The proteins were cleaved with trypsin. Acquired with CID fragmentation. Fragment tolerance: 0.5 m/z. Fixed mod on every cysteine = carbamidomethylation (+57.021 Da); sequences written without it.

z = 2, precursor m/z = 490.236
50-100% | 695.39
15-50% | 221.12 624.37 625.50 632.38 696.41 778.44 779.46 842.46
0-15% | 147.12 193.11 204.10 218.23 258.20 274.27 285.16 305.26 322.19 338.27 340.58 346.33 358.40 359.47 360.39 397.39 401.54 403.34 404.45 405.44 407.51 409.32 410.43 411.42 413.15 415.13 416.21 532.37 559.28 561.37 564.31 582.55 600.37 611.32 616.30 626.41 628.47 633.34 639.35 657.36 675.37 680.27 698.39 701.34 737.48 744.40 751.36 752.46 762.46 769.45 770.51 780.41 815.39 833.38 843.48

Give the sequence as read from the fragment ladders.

The precursor appears at m/z 490.236 with charge 2+; its neutral mass is 978.457 Da.

y series (read from the C-terminus; start 19.018, water plus a proton):
y1 147.12: +128.10 = K/Q
y2 218.23: +71.11 = A
y3 305.26: +87.03 = S
y ion 624.37: +319.11 = a mass that would fit R + Y
y ion 695.39: +71.02 = A
y ion 842.46: +147.07 = tentatively F, or M(+15.99)
Mass difference, last y ion to MH+: 137.00 = H

b ladder as read from the N-terminus, with a proton (1.007) as the base:
b2 285.16: +284.15 = a mass that would fit F + H, or H + M(+15.99), or K/Q + R
b ion 675.37: +390.21 = an unassigned stretch
b ion 762.46: +87.09 = S
b ion 833.38: +70.92 = A
Difference between MH+ less water and the last b ion: 128.07 = K/Q

These singly charged ions give only part of the sequence: H{147.07}A{319.11}SA(K/Q).

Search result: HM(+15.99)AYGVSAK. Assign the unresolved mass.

The gap of 147.07 is M(+15.99), calculated 147.035.
The gap of 319.11 is YGV, calculated 319.153.
Its calculated mass is 978.459 Da, and the precursor gives 978.457.

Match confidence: 0.99
Marked peaks:
695.39: y7
842.46: y8
696.41: y7 M+1
624.37: y6
843.48: y8 M+1
285.16: b2
305.26: y3
833.38: b8
657.36: b6-H2O
762.46: b7
675.37: b6
815.39: b8-H2O
147.12: y1
218.23: y2
744.40: b7-H2O